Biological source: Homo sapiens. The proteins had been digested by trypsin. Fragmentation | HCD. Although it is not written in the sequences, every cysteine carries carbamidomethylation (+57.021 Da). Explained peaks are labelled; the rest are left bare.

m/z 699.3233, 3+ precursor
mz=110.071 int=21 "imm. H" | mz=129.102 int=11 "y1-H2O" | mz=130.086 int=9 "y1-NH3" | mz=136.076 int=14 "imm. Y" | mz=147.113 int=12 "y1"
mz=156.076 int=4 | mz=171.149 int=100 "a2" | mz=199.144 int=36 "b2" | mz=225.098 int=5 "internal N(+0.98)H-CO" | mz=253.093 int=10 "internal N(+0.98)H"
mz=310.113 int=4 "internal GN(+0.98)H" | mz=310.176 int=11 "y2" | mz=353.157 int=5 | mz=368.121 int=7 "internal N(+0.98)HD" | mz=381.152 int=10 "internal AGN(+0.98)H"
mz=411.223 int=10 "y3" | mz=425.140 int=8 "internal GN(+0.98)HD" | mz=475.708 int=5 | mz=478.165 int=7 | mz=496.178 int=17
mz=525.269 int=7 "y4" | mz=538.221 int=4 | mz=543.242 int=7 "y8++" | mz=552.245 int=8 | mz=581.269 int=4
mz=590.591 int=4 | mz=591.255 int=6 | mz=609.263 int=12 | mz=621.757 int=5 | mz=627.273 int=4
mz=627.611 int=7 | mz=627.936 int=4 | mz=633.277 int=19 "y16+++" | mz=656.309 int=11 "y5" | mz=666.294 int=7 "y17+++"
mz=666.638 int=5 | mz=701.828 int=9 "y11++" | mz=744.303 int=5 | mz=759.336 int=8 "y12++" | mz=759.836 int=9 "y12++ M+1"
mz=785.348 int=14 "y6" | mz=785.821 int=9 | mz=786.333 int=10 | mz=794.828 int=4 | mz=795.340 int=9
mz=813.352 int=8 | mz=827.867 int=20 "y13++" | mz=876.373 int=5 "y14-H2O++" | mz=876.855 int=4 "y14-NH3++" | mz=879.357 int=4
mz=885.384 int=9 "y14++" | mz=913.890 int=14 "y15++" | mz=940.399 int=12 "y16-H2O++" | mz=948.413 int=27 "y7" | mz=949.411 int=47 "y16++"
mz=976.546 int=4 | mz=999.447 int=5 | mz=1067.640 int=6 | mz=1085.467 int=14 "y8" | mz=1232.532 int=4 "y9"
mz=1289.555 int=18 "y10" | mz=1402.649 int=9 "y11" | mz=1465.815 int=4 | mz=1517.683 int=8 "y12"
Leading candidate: VVAGN(+0.98)HDIGFHYEMNTYK
Confidence in the match: almost certain, 99%
PTMs: deamidation on N5
Calculated mass: 2094.9469 Da
Error: +0.5 ppm
Explained intensity: 76%
Bonds covered: 17 of 17
Source protein: Metallophosphoesterase 1 (MPPE1, Q53F39)
Protein's organism: Homo sapiens
Precursor neutral mass: 2094.948 Da
Stretches of unproven order: none